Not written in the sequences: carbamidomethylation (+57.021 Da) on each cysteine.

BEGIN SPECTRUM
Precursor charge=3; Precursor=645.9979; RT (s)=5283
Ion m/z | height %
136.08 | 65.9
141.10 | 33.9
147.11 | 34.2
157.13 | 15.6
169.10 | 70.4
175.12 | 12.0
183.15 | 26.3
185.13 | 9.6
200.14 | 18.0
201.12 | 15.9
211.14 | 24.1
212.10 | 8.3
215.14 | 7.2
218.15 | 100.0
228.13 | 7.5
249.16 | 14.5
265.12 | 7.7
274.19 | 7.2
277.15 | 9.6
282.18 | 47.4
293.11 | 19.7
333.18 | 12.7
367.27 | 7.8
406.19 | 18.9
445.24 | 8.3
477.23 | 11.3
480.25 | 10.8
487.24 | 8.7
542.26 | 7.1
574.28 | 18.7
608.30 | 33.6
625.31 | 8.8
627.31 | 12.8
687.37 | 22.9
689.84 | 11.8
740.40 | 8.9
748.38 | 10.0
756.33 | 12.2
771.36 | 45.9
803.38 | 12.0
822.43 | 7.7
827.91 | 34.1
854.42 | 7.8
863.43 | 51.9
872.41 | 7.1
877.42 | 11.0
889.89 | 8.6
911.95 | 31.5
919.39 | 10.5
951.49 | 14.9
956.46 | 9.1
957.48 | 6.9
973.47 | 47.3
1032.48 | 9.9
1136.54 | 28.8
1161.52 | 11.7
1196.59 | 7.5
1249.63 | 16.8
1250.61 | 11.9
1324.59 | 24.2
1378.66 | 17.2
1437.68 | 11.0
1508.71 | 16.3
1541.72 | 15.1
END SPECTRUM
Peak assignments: none made
Best hit: no peptide assigned

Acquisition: Source species: Nasonia vitripennis. Enzymatic digestion was performed using trypsin. Instrument used: Q Exactive HF.